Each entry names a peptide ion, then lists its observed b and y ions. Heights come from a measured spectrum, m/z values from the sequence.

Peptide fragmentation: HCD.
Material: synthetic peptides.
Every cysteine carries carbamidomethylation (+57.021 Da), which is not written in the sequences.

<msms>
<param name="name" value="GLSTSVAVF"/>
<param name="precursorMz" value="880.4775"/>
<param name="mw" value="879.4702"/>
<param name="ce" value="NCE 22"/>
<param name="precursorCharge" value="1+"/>
<mz_array>171.113 258.145 265.155 336.192 359.193 435.260 446.225 522.292 545.293 616.330 623.340 710.372 715.398</mz_array>
<intensity_array>2 2 2 1 4 6 10 4 42 70 4 4 100</intensity_array>
<ann>"b(2)" "b(3)" "y(2)" "y(3)" "b(4)" "y(4)" "b(5)" "y(5)" "b(6)" "b(7)" "y(6)" "y(7)" "b(8)"</ann>
</msms>

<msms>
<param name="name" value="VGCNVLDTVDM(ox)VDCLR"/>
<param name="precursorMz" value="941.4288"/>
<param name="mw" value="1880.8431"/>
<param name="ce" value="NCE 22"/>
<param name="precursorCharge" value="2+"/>
<mz_array>448.234 530.239 563.261 643.323 758.350 924.391 1023.460 1124.507 1239.534 1352.618</mz_array>
<intensity_array>20 60 20 40 40 80 40 40 80 100</intensity_array>
<ann>"y(3)" "b(5)" "y(4)" "b(6)" "b(7)" "y(7)" "y(8)" "y(9)" "y(10)" "y(11)"</ann>
</msms>

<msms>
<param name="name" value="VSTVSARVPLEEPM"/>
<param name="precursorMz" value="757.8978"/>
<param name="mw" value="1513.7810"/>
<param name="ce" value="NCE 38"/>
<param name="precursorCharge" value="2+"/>
<mz_array>150.058 187.108 247.111 288.155 701.394 800.462 970.503 1010.599 1041.540 1128.572 1139.642 1227.640 1268.684 1328.688</mz_array>
<intensity_array>11 3 100 2 16 5 1 3 3 9 17 2 17 1</intensity_array>
<ann>"y(1)" "b(2)" "y(2)" "b(3)" "b(7)" "b(8)" "y(8)" "b(10)" "y(9)" "y(10)" "b(11)" "y(11)" "b(12)" "y(12)"</ann>
</msms>

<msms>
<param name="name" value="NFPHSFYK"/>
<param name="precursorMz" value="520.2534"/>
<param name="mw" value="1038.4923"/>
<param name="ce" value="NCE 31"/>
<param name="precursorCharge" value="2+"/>
<mz_array>147.113 262.119 310.176 341.171 359.171 389.698 457.245 463.232 544.277 681.336 778.388 893.394 925.457</mz_array>
<intensity_array>9 13 4 9 2 39 3 7 18 14 100 2 2</intensity_array>
<ann>"y(1)" "b(2)" "y(2)" "y(5) 2+" "b(3)" "y(6) 2+" "y(3)" "y(7) 2+" "y(4)" "y(5)" "y(6)" "b(7)" "y(7)"</ann>
</msms>

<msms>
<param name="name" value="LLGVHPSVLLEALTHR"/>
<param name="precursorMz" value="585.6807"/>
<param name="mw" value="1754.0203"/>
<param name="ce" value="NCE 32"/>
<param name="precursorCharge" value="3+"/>
<mz_array>175.119 207.116 227.175 263.658 284.197 299.177 312.178 402.242 413.226 420.240 458.784 520.324 526.310 597.347 618.359 686.888 704.409 726.389 764.933 803.477 821.475 839.473 916.561 952.557 1029.646 1138.658 1229.725 1235.711</mz_array>
<intensity_array>26 15 33 5 20 5 6 3 47 7 6 14 40 85 27 29 7 100 61 61 24 42 79 14 25 7 12 45</intensity_array>
<ann>"y(1)" "y(3) 2+" "b(2)" "y(4) 2+" "b(3)" "y(5) 2+" "y(2)" "b(8) 2+" "y(3)" "y(7) 2+" "b(9) 2+" "b(5)" "y(4)" "y(5)" "y(11) 2+" "y(12) 2+" "b(7)" "y(6)" "y(14) 2+" "b(8)" "y(15) 2+" "y(7)" "b(9)" "y(8)" "b(10)" "y(10)" "b(12)" "y(11)"</ann>
</msms>

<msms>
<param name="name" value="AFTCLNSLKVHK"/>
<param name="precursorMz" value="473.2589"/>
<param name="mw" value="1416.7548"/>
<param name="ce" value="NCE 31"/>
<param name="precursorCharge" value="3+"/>
<mz_array>147.113 192.124 219.113 284.172 320.160 356.229 383.240 413.251 469.793 511.335 518.268 549.808 600.332 624.419 636.332 673.866 711.451 825.494 938.578 1098.609</mz_array>
<intensity_array>20 13 33 24 4 2 16 5 17 14 2 47 100 7 4 9 12 27 24 2</intensity_array>
<ann>"y(1)" "y(3) 2+" "b(2)" "y(2)" "b(3)" "y(6) 2+" "y(3)" "y(7) 2+" "y(8) 2+" "y(4)" "b(9) 2+" "y(9) 2+" "y(10) 2+" "y(5)" "b(11) 2+" "y(11) 2+" "y(6)" "y(7)" "y(8)" "y(9)"</ann>
</msms>